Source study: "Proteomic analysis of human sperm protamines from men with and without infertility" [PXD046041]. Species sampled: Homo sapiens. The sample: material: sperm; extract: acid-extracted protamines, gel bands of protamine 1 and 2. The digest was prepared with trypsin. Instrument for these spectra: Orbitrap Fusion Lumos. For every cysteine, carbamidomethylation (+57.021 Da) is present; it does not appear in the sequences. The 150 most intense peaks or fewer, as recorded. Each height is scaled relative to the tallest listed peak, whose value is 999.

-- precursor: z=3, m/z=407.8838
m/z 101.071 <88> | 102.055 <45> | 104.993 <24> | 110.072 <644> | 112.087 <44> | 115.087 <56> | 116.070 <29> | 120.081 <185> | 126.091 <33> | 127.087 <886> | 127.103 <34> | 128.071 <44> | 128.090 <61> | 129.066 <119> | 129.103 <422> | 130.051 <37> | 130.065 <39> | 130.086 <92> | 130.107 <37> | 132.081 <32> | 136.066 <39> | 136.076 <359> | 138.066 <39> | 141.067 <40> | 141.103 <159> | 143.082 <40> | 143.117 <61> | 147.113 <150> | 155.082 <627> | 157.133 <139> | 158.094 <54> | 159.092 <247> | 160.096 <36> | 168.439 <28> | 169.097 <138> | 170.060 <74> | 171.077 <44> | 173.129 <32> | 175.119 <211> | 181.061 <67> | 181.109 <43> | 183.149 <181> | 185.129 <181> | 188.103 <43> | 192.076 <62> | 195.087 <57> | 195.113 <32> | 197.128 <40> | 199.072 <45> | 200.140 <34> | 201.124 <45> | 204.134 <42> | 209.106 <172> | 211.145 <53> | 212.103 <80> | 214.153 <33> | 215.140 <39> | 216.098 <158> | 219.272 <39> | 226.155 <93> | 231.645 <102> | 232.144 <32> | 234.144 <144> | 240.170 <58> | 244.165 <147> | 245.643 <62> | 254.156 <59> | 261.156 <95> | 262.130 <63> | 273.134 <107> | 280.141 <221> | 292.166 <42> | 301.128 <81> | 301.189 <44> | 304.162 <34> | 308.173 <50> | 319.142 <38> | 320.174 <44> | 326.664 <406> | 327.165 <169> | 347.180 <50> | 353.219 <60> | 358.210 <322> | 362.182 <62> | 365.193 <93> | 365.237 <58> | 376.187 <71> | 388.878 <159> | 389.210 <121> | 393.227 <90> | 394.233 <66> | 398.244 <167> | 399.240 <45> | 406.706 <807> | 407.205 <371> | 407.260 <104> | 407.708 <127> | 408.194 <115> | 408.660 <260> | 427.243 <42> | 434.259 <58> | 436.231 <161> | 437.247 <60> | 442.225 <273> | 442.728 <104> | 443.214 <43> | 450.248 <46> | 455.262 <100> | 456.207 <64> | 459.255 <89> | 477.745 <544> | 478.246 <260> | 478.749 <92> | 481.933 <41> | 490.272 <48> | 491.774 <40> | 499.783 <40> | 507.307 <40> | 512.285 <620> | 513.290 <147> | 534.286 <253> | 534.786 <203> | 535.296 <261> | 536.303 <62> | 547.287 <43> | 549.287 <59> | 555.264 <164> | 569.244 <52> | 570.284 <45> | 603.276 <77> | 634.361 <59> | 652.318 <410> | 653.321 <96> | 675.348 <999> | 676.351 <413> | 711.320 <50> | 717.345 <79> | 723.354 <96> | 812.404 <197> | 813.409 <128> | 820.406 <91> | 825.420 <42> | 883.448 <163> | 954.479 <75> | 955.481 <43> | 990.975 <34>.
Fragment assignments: 110.072 is imm H, 115.087 is int. AA-CO, 127.087 is a2, 128.090 is a2 M+1, 129.103 is y1-H2O, 130.086 is y1-NH3, 136.076 is imm Y, 143.082 is int. AA, 147.113 is y1, 155.082 is b2, 157.133 is int. IA-CO, 181.109 is int. AH-CO, 183.149 is int. PI-CO, 185.129 is int. IA, 209.106 is int. AH, 211.145 is int. PI, 212.103 is int. GGP, 226.155 is y2-H2O, 240.170 is a3, 244.165 is y2, 273.134 is int. HY-CO, 280.141 is int. AAH, 301.128 is int. HY, 301.189 is y3, 353.219 is int. PIAA, 388.878 is y12+++, 389.210 is y12+++ M+1, 393.227 is int. IAAH, 398.244 is y4, 442.225 is y9++, 442.728 is y9++ M+1, 455.262 is y5, 477.745 is y10++, 478.246 is y10++ M+1, 478.749 is y10++ M+2, 512.285 is y6, 513.290 is y6 M+1, 534.286 is y11++, 534.786 is y11++ M+1, 675.348 is y7, 676.351 is y7 M+1, 812.404 is y8, 813.409 is y8 M+1, 883.448 is y9, 954.479 is y10, 955.481 is y10 M+1
Peptide call: GPIAAHYGGPGPK
P(correct): 0.99
Lower-ranked matches: nothing close
Modifications: none
Molecular formula: C56H84N16O15
Calculated monoisotopic mass: 1220.6302 Da
Precursor error: -0.5 ppm
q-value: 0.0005
Species: Homo sapiens
Order not fixed by the main ion series: none